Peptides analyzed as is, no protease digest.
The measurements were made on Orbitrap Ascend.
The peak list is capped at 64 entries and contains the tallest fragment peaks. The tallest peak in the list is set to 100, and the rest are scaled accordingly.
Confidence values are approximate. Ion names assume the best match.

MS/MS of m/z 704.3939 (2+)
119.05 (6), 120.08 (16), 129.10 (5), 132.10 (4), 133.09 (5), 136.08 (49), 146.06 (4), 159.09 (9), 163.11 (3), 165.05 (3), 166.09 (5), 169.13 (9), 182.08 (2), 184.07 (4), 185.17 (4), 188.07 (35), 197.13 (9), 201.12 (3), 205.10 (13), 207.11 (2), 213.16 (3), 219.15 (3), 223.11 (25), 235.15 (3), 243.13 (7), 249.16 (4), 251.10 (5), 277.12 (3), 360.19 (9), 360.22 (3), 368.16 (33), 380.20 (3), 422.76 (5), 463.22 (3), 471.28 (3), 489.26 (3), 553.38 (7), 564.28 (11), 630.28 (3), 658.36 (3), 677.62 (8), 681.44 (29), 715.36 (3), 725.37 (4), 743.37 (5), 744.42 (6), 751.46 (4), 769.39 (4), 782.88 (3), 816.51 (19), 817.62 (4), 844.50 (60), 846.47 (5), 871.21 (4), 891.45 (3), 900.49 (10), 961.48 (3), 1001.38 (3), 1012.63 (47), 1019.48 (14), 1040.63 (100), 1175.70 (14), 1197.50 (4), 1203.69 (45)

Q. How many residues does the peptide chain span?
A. Length: 11 residues.

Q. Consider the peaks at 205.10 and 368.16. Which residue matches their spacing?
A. Peak-to-peak difference 163.06; matches tyrosine (Y), residue mass 163.06.

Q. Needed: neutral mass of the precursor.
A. The neutral mass is 1406.773 Da, from (m/z − 1.00728) × 2.

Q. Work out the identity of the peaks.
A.
ion	m/z
y1 +W	205.10
y2 +Y	368.16
y4 +PV	564.28
b5	553.38
b6 +Q	681.44
b7 +Y	844.50
b7++	422.76
b8++ +P	471.28
b9 +V	1040.63
b10 +Y	1203.69
a7	816.51
a9	1012.63
a10	1175.70
internal PV-CO	169.13
internal VI-CO	185.17
internal PV	197.13
internal VI	213.16
internal YPV	360.19
Imm-Y	136.08
Imm-W	159.09

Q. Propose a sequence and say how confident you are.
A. RVIALQYPVYW 99%

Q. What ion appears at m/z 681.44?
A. The ion b6 gives the peak at m/z 681.44; it corresponds to the first 6 residues (RVIALQ), charge 1+.

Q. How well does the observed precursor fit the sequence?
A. Calculated m/z 704.3928 implies an error of +1.6 ppm.